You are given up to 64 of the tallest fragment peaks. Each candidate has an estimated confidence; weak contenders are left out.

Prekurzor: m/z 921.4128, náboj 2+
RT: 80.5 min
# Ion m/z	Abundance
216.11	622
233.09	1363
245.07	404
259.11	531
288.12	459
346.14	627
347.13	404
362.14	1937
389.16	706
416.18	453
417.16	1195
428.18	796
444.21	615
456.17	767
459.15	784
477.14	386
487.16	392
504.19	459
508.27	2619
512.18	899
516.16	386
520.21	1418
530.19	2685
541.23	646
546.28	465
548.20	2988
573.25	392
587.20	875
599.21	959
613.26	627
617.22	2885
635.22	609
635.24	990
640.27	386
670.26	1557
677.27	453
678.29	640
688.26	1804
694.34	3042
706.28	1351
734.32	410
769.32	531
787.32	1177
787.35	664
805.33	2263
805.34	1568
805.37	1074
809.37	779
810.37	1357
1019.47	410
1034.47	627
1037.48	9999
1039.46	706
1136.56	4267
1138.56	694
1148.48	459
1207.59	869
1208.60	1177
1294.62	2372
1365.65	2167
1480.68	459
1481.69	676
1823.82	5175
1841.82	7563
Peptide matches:
- TMEDASAVDLDWFWR (confidence 0.99)
PTMs: none; Chemical formula: C83H116N20O26S; Monoisotopic mass: 1840.8090 Da; Mass error: +1.1 ppm; Matched intensity: 66%; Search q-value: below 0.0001; Protein: Peptidase M1 membrane alanine aminopeptidase domain-containing protein (SAMN05444388_101130, A0A1M5FVS1); Organism: Flavobacterium johnsoniae
Fragment annotation: y3 (508.27) | y4 (694.34) | y5 (809.37) | y7 (1037.48) | y8 (1136.56) | y9 (1207.59) | y10 (1294.62) | y11 (1365.65) | y12 (1480.68) | y13(2+) (805.37) | b2 (233.09) | b3 (362.14) | b5 (548.20) | b6 (635.24) | b7 (706.28) | b8 (805.34) | b11 (1148.48) | y7-H2O (1019.47) | b4-H2O (459.15) | b5-H2O (530.19) | b6-H2O (617.22) | b7-H2O (688.26) | b8-H2O (787.32) | a5 (520.21) | prec (1841.82) | y9 isotope (1208.60) | y12 isotope (1481.69)

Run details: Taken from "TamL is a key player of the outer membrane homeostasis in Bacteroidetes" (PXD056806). This one is from Flavobacterium johnsoniae. Enzyme: trypsin. MS used: timsTOF Pro.